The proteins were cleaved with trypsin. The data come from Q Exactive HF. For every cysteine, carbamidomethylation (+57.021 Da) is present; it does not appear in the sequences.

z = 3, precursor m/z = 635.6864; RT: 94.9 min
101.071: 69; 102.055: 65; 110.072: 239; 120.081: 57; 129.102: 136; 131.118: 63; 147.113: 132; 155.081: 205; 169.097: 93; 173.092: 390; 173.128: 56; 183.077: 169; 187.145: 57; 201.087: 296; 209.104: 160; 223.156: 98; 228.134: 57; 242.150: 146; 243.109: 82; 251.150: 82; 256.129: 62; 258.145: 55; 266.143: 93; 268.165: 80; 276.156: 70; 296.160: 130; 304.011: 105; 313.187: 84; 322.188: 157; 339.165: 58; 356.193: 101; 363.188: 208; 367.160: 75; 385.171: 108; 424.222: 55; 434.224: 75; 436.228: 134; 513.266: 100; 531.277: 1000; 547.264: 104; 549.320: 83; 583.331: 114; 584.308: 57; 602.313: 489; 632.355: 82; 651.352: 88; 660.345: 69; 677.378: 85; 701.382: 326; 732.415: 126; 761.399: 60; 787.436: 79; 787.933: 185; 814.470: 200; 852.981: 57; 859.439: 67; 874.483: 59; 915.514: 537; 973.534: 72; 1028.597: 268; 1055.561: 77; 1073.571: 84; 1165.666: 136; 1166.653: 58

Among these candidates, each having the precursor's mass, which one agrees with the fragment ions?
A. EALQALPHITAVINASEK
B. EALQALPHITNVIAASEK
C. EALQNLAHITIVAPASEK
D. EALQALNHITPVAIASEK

Best fit: C
Tally of matched b and y ions: 9 for A, 9 for B, 16 for C and 13 for D.

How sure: confident
Fragment ions:
147.11 → y1
276.16 → y2
363.19 → y3
434.22 → y4
531.28 → y5
266.14 → y5 2+
602.31 → y6
701.38 → y7
814.47 → y8
915.51 → y9
1028.60 → y10
1165.67 → y11
583.33 → y11 2+
732.42 → y14 2+
852.98 → y16 2+
201.09 → b2
129.10 → y1-H2O
258.15 → y2-H2O
209.10 → y4-NH3 2+
513.27 → y5-H2O
584.31 → y6-H2O
787.44 → y15-H2O 2+
787.93 → y15-NH3 2+
183.08 → b2-H2O
296.16 → b3-H2O
424.22 → b4-H2O
651.35 → b6-H2O
859.44 → b8-H2O
1073.57 → b10-H2O
102.06 → a1
173.09 → a2
169.10 → AP internal
223.16 → HI-CO internal
228.13 → NL internal
242.15 → LQ internal
243.11 → QN internal
251.15 → HI internal
256.13 → PAS internal
268.17 → VAP internal
313.19 → ALQ internal
322.19 → LAH internal
356.19 → LQN internal
385.17 → PASE internal
436.23 → NLAH internal
101.07 → Imm-Q
110.07 → Imm-H